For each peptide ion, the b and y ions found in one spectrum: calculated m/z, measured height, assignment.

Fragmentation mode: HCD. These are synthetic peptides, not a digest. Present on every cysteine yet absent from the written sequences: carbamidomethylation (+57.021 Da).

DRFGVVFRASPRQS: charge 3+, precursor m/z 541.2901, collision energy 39
106.050 27 y_1
234.108 7 y_2
244.135 7 y_4++
272.135 18 b_2
288.150 3 b_5++
390.210 3 y_3
401.220 5 y_7++
419.204 3 b_3
474.754 12 y_8++
476.225 30 b_4
487.262 35 y_4
489.269 20 b_8++
524.288 22 y_9++
524.788 15 b_9++
568.304 60 b_10++
573.823 12 y_10++
574.294 38 y_5
575.294 83 b_5
602.333 93 y_11++
645.331 68 y_6
674.362 63 b_6
675.867 100 y_12++
694.881 12 b_12++
821.430 8 b_7

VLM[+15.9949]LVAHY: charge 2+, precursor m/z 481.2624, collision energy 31
213.160 58 b_2
319.140 96 y_2
360.195 37 b_3
375.186 20 y_6++
390.177 57 y_3
431.728 20 y_7++
489.246 38 y_4
602.330 66 y_5
749.365 100 y_6
862.449 19 y_7

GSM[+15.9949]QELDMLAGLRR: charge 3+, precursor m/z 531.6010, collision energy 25
145.061 8 b_2
175.119 3 y_1
286.685 2 y_5++
292.096 6 b_3
408.747 14 y_7++
420.155 3 b_4
466.261 15 y_8++
522.803 51 y_9++
549.197 3 b_5
587.324 63 y_10++
651.353 100 y_11++
724.871 34 y_12++

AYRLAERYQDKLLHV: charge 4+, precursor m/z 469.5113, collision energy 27
118.086 17 y_1
255.145 13 y_2
305.208 4 y_5++
352.690 4 b_6++
368.229 9 y_3
481.313 13 y_4
503.272 9 b_12+++
540.967 9 b_13+++
576.301 9 b_9++
586.653 100 b_14+++
602.000 13 y_14+++
633.815 39 b_10++
697.862 9 b_11++

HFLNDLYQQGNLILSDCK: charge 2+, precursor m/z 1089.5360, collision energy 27
285.135 95 b_2
307.143 99 y_2
422.170 19 y_3
509.202 78 y_4
622.286 100 y_5
627.289 44 b_5
722.354 21 b_12++
735.371 21 y_6
740.373 23 b_6
903.436 41 b_7
1019.519 51 y_9
1031.495 22 b_8
1147.578 22 y_10
1159.553 18 b_9
1438.699 53 y_12
1551.784 19 y_13
1556.786 48 b_13
1669.870 41 b_14

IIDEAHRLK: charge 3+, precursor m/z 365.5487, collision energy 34
147.113 88 y_1
227.175 7 b_2
260.197 14 y_2
277.182 34 y_4++
312.701 35 y_5++
377.222 21 y_6++
416.298 53 y_3
434.735 61 y_7++
491.277 18 y_8++
553.357 98 y_4
624.394 100 y_5
753.437 51 y_6
868.464 93 y_7

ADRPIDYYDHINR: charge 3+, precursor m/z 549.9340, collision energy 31
175.119 15 y_1
270.156 49 y_4++
289.162 25 y_2
327.670 22 y_5++
334.672 6 b_6++
343.172 17 b_3
402.246 45 y_3
409.201 15 y_6++
416.203 7 b_7++
490.733 43 y_7++
539.305 61 y_4
553.309 7 b_5
623.778 12 b_10++
653.315 13 y_10++
654.332 63 y_5
668.336 100 b_6
737.341 4 b_12++
817.395 17 y_6
831.400 51 b_7
980.458 3 y_7
994.463 7 b_8
1095.485 4 y_8
1109.490 40 b_9

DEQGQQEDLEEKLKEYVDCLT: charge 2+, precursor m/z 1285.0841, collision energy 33
233.150 11 y_2
245.077 76 b_2
373.135 100 b_3
393.180 25 y_3
430.157 69 b_4
508.207 18 y_4
558.215 64 b_5
607.276 8 y_5
686.274 60 b_6
770.339 13 y_6
815.317 34 b_7
900.418 37 b_15++
930.344 19 b_8
981.950 20 b_16++
1006.480 12 y_16++
1027.476 44 y_8
1031.484 20 b_17++
1043.428 16 b_9
1088.998 50 b_18++
1099.020 27 y_18++
1140.561 21 y_9
1163.049 11 y_19++
1169.013 14 b_19++
1172.470 14 b_10
1225.555 19 b_20++
1268.656 25 y_10
1397.698 12 y_11

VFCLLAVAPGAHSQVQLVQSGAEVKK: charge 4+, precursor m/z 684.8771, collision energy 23
147.113 3 y_1
247.144 33 b_2
275.208 2 y_2
374.276 3 y_3
407.175 49 b_3
423.738 3 y_8++
429.254 14 y_12+++
473.272 3 y_9++
520.259 21 b_4
529.814 2 y_10++
589.323 2 y_17+++
618.832 2 b_12++
621.674 65 y_18+++
631.377 6 y_6
633.343 21 b_5
645.353 56 y_19+++
678.376 59 y_20+++
702.055 100 y_21+++
704.380 17 b_6
718.409 13 y_7
739.750 76 y_22+++
750.923 3 y_14++
777.445 32 y_23+++
803.448 10 b_7
819.452 6 y_15++
830.788 51 y_24+++
839.940 5 b_16++
846.468 17 y_8
874.486 3 b_8
879.811 3 y_25+++
883.481 5 y_17++
896.482 3 b_17++
932.008 62 y_18++
945.536 6 y_9
967.526 35 y_19++
1017.061 17 y_20++
1052.579 17 y_21++
1053.562 10 b_20++
1058.620 2 y_10
1109.121 11 y_22++

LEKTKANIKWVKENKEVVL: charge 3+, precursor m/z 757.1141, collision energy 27
132.102 14 y_1
231.170 71 y_2
243.134 43 b_2
371.229 14 b_3
472.277 14 b_4
513.819 57 b_9++
606.859 36 b_10++
622.356 29 y_10++
656.393 71 b_11++
671.409 43 b_6
701.419 14 y_6
720.440 21 b_12++
784.962 14 b_13++
785.452 36 b_7
830.462 21 y_7
835.485 50 y_14++
898.536 43 b_8
899.533 64 y_15++
906.031 21 b_15++
950.057 71 y_16++
958.557 36 y_8
970.552 57 b_16++
1014.104 36 y_17++
1020.086 100 b_17++
1026.631 21 b_9
1069.620 21 b_18++

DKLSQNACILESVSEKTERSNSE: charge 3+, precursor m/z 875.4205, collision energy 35
148.060 22 y_1
235.092 9 y_2
244.129 94 b_2
357.213 82 b_3
444.245 19 b_4
459.211 21 b_8++
475.731 13 y_8++
515.753 10 b_9++
572.304 21 b_5
583.768 19 y_10++
592.269 28 y_5
633.302 16 y_11++
676.818 26 y_12++
686.347 12 b_6
721.311 25 y_6
741.339 16 y_13++
757.384 19 b_7
797.881 19 y_14++
822.359 84 y_7
917.415 35 b_8
934.439 13 y_16++
950.454 56 y_8
952.475 13 b_17++
969.957 19 y_17++
1026.979 24 y_18++
1030.499 32 b_9
1079.496 29 y_9
1166.528 100 y_10
1191.066 13 y_21++
1265.597 25 y_11
1352.629 32 y_12
1481.671 19 y_13

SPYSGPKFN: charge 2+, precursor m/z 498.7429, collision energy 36
133.061 35 y_1
185.092 74 b_2
280.129 11 y_2
348.155 28 b_3
505.277 42 y_4
562.298 37 y_5
649.330 100 y_6
812.394 60 y_7